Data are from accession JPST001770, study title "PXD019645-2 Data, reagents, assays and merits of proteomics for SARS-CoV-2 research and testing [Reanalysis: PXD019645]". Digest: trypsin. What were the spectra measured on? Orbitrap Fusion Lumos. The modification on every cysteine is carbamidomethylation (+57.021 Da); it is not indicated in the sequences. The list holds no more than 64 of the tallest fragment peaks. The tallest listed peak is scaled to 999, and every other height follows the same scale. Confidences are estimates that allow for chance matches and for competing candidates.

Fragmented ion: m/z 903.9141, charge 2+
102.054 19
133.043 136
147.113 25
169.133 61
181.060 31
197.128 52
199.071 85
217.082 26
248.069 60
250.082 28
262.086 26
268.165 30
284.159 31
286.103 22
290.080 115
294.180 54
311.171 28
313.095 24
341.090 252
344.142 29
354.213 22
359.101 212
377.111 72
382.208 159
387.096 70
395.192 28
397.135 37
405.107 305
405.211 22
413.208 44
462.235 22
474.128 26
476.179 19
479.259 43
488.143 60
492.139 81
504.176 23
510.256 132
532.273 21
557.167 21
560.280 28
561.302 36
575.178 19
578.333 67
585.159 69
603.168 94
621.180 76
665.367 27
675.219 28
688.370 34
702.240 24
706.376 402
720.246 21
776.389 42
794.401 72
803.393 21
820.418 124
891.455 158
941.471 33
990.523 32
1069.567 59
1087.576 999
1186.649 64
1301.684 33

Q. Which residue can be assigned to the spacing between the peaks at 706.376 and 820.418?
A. It works out to 114.042, which fits asparagine (N) (residue mass 114.043).

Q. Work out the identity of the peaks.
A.
147.11 y1 +K
294.18 y2 +F
510.26 y4 +SE
706.38 y6 +PV
820.42 y7 +N
891.46 y8 +A
990.52 y9 +V
1087.58 y10 +P
1186.65 y11 +V
1301.68 y12 +D
217.08 b2 +ES
377.11 b3 +C
621.18 b5 +ED
720.25 b6 +V
405.21 y3-H2O
688.37 y6-H2O
803.39 y7-NH3
1069.57 y10-H2O
199.07 b2-H2O
359.10 b3-H2O
488.14 b4-H2O
603.17 b5-H2O
702.24 b6-H2O
102.05 a1
169.13 int VP-CO
197.13 int VP
248.07 int SC
262.09 int CE-CO
268.17 int PVA
284.16 int PVS
290.08 int CE
311.17 int NPV
344.14 int EDV
382.21 int PVAN
387.10 int CED-H2O
405.11 int CED
479.26 int PVANP
492.14 int SCED
504.18 int CEDV
133.04 imm. C(cam)

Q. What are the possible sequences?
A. ESCEDVPVANPVSEFK
Assignment confidence: confident, 99%

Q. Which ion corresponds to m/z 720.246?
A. m/z 720.246 is identified as b6, representing the first 6 residues (ESCEDV), charge 1+.

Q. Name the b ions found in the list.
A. b2, b3, b5 and b6.

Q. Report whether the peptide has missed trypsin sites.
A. Zero.